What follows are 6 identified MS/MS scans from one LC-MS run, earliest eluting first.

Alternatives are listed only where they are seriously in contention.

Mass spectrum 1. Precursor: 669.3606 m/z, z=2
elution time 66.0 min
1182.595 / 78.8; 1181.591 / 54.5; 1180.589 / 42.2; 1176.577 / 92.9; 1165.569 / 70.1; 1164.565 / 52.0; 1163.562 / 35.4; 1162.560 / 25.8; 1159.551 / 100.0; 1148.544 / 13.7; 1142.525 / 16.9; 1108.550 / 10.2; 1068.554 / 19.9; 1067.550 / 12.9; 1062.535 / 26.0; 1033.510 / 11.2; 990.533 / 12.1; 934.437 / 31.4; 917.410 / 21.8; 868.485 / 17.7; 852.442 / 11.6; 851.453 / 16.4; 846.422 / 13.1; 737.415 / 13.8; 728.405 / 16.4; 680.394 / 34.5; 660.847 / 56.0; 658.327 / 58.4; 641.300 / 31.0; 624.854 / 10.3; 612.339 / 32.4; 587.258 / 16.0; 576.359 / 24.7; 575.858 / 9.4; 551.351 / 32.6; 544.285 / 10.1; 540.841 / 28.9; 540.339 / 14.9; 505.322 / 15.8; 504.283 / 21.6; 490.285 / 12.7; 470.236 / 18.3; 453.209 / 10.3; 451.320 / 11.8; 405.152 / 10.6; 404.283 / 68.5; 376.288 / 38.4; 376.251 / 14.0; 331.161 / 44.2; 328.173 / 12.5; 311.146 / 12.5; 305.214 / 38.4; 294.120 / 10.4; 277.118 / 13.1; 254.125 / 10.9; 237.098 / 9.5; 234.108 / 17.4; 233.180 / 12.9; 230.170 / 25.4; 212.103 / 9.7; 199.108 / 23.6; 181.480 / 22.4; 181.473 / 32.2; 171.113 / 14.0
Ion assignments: y2 = 234.11; y3 = 331.16; y6 = 658.33; y8 = 934.44; b1 = 404.28; b2 = 551.35; b3 = 680.39; b4 = 737.42; b5 = 851.45; b6^2 = 504.28; y4-NH3 = 470.24; y6-NH3 = 641.30; y8-NH3 = 917.41; b6-NH3 = 990.53; a1 = 376.29; p-NH3^2 = 660.85; int GNR = 328.17; tag ion = 305.21
Suggested sequence: [+304.2071]-VFEGNRPTN
P(correct): 99%
Calculated monoisotopic mass: 1336.7060 Da
Share of listed intensity explained: 33%
Precursor neutral mass: 1336.707 Da

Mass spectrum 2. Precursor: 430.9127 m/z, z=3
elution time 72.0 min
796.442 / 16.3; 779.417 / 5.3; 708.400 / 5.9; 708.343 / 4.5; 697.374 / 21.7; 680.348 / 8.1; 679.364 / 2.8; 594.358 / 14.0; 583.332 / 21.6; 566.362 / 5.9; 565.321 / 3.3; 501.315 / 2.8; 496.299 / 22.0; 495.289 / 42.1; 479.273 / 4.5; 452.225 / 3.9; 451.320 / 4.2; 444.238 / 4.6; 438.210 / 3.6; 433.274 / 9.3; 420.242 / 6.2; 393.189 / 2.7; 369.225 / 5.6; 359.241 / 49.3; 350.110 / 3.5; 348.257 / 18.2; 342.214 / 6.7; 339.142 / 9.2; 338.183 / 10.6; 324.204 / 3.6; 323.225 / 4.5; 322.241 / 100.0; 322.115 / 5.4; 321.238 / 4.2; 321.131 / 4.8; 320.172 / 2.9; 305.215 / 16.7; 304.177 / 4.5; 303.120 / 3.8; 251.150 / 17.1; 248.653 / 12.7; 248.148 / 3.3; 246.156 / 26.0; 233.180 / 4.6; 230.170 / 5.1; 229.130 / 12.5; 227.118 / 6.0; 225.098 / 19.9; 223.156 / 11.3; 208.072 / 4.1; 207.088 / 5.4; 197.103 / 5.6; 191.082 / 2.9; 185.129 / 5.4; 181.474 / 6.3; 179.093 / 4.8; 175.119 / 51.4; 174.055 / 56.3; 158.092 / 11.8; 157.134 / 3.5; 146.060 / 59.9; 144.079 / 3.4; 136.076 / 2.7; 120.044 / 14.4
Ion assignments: y1 = 175.12; y2 = 246.16; y3 = 359.24; y4 = 496.30; y4^2 = 248.65; y5 = 583.33; y6 = 697.37; y7 = 796.44; b1 = 495.29; b2 = 594.36; b3 = 708.40; y1-NH3 = 158.09; y2-NH3 = 229.13; y3-NH3 = 342.21; y4-NH3 = 479.27; y5-H2O = 565.32; y6-H2O = 679.36; y6-NH3 = 680.35; y7-NH3 = 779.42; a2 = 566.36; int LA-CO = 157.13; int LA = 185.13; int SH-CO = 197.10; int SH-H2O = 207.09; int HL-CO = 223.16; int SH = 225.10; int HL = 251.15; int SHL-H2O = 320.17; int NSH-H2O = 321.13; int SHL = 338.18; int NSH = 339.14; int VNSH = 438.21; int NSHL = 452.23; tag ion = 305.22
Suggested sequence: [+304.2071]-W[+3.9949]VNSHLAR
P(correct): 90%
Calculated monoisotopic mass: 1289.7165 Da
Share of listed intensity explained: 56%
Precursor neutral mass: 1289.716 Da

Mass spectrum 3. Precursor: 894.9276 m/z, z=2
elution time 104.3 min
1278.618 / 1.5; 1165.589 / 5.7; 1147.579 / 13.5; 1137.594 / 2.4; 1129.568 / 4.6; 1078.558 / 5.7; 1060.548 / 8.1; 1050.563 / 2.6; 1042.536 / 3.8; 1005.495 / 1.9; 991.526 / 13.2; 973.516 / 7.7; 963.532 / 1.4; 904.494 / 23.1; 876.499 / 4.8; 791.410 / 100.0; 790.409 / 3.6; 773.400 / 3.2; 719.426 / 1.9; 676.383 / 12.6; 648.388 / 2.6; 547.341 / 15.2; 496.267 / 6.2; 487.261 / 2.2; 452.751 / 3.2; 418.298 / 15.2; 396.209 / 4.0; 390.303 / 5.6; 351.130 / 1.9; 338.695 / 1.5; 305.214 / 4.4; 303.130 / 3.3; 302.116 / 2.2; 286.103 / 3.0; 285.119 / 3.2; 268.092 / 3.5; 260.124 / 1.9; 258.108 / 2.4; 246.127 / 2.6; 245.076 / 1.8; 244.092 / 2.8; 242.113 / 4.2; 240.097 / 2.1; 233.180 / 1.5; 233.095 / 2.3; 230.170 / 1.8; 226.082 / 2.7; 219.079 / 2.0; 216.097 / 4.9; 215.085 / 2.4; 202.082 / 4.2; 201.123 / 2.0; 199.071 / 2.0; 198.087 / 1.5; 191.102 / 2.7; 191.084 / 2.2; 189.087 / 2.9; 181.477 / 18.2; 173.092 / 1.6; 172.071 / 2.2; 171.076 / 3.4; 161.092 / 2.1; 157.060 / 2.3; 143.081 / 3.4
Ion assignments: y2 = 191.10; b1 = 418.30; b2 = 547.34; b3 = 676.38; b4 = 791.41; b5 = 904.49; b6 = 991.53; b7 = 1078.56; b8 = 1165.59; y2-H2O = 173.09; y3-H2O = 260.12; b4-H2O = 773.40; b6-H2O = 973.52; b7-H2O = 1060.55; b8-H2O = 1147.58; b9-H2O = 1278.62; a1 = 390.30; a3 = 648.39; a5 = 876.50; a6 = 963.53; a7 = 1050.56; a8 = 1137.59; int ST-CO = 161.09; int ST-H2O = 171.08; int ST = 189.09; int SM-CO = 191.08; int TN-H2O = 198.09; int IS = 201.12; int NS = 202.08; int MT-H2O = 215.09; int TN = 216.10; int SM = 219.08; int MT = 233.10; int ED = 245.08; int TNS-H2O = 285.12; int TNS = 303.13; tag ion = 305.21
Suggested sequence: [+304.2071]-LEEDISSSMTNSTA
P(correct): 99%
Calculated monoisotopic mass: 1787.8420 Da
Share of listed intensity explained: 76%
Precursor neutral mass: 1787.841 Da

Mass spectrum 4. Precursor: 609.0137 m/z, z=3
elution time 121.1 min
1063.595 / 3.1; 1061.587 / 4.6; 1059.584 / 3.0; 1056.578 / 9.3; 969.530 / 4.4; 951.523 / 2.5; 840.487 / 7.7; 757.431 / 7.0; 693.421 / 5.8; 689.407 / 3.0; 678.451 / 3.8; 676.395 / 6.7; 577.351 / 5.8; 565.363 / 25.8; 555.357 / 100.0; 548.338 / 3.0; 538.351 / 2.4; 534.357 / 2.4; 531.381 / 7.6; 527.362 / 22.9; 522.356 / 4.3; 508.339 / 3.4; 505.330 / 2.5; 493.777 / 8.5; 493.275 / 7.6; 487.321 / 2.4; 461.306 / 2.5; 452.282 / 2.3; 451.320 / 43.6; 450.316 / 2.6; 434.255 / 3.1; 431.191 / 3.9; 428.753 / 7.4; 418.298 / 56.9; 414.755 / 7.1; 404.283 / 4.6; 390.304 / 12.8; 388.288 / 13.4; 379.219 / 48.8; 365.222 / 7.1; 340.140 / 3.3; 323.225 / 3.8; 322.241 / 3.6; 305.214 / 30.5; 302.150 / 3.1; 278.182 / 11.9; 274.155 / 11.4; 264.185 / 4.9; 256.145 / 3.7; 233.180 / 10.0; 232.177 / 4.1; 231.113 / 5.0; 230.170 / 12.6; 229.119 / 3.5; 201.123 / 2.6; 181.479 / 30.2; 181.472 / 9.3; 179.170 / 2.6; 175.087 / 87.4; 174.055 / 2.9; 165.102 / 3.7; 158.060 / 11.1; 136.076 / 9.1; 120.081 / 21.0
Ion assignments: y1 = 451.32; y2 = 565.36; y3 = 693.42; y4 = 840.49; y5 = 969.53; b1 = 418.30; b2 = 555.36; b2^2 = 278.18; b3 = 757.43; b3^2 = 379.22; b4^2 = 428.75; b5^2 = 493.28; y2-NH3 = 548.34; y3-NH3 = 676.40; y5-H2O = 951.52; a1 = 390.30; a2 = 527.36; int VE-CO = 201.12; int VE = 229.12; int W[+15.9949]V-CO = 274.16; int W[+15.9949]V = 302.15; int HW[+15.9949] = 340.14; int W[+15.9949]VE = 431.19; imm F = 120.08; tag ion = 305.21; b5^2 13C = 493.78
Suggested sequence: [+304.2071]-LHW[+15.9949]VEFQNK[+304.2071]
P(correct): 90%
Calculated monoisotopic mass: 1824.0179 Da
Share of listed intensity explained: 60%
Precursor neutral mass: 1824.019 Da

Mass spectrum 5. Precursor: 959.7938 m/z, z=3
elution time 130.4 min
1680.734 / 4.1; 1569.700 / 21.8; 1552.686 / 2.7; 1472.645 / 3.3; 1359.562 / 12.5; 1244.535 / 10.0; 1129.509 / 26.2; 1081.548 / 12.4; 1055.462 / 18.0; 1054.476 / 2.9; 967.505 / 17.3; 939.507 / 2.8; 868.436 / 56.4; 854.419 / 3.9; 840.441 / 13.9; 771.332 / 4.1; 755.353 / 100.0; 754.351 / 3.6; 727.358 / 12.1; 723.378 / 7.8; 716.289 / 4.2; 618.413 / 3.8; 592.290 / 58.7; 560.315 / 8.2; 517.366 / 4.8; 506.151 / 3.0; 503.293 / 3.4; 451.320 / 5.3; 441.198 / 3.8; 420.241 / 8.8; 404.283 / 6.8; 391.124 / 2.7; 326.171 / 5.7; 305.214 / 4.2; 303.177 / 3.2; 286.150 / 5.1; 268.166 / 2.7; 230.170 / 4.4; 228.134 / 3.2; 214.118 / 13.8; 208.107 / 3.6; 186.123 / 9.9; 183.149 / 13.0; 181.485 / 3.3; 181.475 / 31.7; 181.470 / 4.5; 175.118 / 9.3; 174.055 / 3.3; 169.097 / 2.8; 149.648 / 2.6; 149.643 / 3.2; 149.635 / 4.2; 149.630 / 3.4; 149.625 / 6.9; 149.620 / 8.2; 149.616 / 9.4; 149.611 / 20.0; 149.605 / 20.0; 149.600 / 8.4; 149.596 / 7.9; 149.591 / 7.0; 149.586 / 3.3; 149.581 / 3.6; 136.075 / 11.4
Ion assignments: y1 = 175.12; y2 = 303.18; y4 = 503.29; y5 = 560.32; y6 = 723.38; y7 = 854.42; y9 = 1129.51; y10 = 1244.54; y11 = 1359.56; y12 = 1472.65; y13 = 1569.70; b1 = 420.24; b3 = 592.29; b4 = 755.35; b5 = 868.44; b6 = 967.51; b7 = 1081.55; y2-NH3 = 286.15; y8-H2O = 1054.48; y8-NH3 = 1055.46; y13-NH3 = 1552.69; y14-NH3 = 1680.73; a4 = 727.36; a5 = 840.44; a6 = 939.51; int VN-CO = 186.12; int VN = 214.12; int VQ = 228.13; int PID = 326.17; int DGW[+31.9898] = 391.12; int PIDD = 441.20; int DDGW[+31.9898] = 506.15; int PIDDGW[+31.9898] = 716.29; imm Y = 136.08; tag ion = 305.21
Suggested sequence: [+304.2071]-DGDYIVNVQPIDDGW[+31.9898]MYGTVQR
P(correct): 90%
Calculated monoisotopic mass: 2876.3612 Da
Share of listed intensity explained: 70%
Precursor neutral mass: 2876.360 Da

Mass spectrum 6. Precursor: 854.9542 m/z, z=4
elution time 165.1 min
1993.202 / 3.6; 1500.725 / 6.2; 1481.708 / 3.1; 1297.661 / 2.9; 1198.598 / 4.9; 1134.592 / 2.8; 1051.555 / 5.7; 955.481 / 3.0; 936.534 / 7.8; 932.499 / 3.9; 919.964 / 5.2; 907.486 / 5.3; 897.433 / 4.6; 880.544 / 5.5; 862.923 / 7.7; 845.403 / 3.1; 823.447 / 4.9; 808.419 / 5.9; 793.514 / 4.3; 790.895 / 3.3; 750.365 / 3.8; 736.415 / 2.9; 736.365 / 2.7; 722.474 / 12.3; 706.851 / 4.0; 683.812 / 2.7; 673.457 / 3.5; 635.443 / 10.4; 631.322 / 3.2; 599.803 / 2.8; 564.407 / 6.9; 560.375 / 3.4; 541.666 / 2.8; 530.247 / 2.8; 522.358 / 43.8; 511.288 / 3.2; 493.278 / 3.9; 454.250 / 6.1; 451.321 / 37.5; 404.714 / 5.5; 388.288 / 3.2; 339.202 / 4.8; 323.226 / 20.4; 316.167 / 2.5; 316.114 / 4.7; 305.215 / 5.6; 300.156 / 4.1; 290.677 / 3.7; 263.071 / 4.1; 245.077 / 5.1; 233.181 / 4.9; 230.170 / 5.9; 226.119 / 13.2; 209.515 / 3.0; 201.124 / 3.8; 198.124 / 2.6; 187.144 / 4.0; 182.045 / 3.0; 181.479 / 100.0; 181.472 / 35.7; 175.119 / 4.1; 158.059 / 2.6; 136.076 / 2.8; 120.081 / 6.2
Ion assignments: y1 = 451.32; y2 = 522.36; y3 = 635.44; y4 = 722.47; y5 = 793.51; y6 = 880.54; b5 = 736.42; b6 = 823.45; b7 = 936.53; b8 = 1051.56; b9 = 1198.60; b10 = 1297.66; b9-CH4SO = 1134.59; b12-H2O = 1481.71; int LAD = 300.16; int ADE = 316.11; int PQL = 339.20; int PQLAT = 511.29; tag ion = 305.22
Suggested sequence: [+304.2071]-VSSTGSIDM[+15.9949]VDSPQLATLADEVSASLAK[+304.2071]
P(correct): 90%
Calculated monoisotopic mass: 3415.7889 Da
Share of listed intensity explained: 34%
Precursor neutral mass: 3415.788 Da

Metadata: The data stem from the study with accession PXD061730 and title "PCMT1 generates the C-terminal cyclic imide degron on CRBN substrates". Species in the dataset: Homo sapiens and Mus musculus. The protease here was trypsin. MS2 spectra: HCD, acquired on Orbitrap Eclipse.